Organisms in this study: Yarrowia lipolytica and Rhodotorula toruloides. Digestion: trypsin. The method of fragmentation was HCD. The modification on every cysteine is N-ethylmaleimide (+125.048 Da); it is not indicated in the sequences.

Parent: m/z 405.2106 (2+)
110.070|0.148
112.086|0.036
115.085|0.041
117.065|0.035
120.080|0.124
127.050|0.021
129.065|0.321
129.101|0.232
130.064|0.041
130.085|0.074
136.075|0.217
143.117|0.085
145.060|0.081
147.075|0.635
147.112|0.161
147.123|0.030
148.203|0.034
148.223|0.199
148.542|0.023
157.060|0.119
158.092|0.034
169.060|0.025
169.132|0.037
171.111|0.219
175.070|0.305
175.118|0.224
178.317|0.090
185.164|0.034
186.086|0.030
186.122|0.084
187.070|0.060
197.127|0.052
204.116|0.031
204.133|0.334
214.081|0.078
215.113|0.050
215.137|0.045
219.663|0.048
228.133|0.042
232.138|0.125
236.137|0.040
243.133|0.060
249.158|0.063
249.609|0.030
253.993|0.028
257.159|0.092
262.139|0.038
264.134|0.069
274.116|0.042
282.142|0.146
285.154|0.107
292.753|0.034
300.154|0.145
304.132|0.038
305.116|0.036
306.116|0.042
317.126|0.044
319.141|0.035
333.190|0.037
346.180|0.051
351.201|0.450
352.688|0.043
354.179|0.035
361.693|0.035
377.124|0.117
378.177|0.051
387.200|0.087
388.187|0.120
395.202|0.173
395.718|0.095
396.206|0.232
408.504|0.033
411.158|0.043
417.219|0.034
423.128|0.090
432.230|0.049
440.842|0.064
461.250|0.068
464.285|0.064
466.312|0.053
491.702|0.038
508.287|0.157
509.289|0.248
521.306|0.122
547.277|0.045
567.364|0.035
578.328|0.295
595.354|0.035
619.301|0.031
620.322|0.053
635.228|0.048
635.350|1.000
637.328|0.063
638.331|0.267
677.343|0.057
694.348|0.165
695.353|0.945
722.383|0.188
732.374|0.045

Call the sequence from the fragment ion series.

In neutral form, the 2+ precursor at m/z 405.2106 has a mass of 808.407 Da.

The y series goes from the C-terminus, and its starting value is water plus a proton (19.018):
y1 147.112: +128.094 = K
y2 204.133: +57.021 = G
y3 351.201: +147.068 = F
y4 464.285: +113.084 = L/I
y5 521.306: +57.021 = G
y6 578.328: +57.022 = G
y7 635.350: +57.022 = G
y8 722.383: +87.033 = S
Going from the last y ion to the whole peptide (MH+): 87.03 = S

The matched sequence, SSGGGLFGK, has a theoretical mass of 808.408 Da. The masses do not tell L from I, so that choice is not read from the ladders.

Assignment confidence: 99%
Assigned peaks: {"y7+": 635.350, "a2+": 147.075, "y3+": 351.201, "y2+": 204.133, "b2+": 175.070, "y6+": 578.328, "y1-H2O+": 129.101, "p-H2O++": 396.206, "y8+": 722.383, "y1+": 147.112, "immonium F": 120.080, "y5+": 521.306, "b2-H2O+": 157.060, "internal GGGL": 285.154, "y2-H2O+": 186.122, "b3-H2O+": 214.081, "y1-NH3+": 130.085, "y4+": 464.285, "y8-H2O++": 352.688, "internal GGL": 228.133, "y3-H2O+": 333.190, "y8++": 361.693}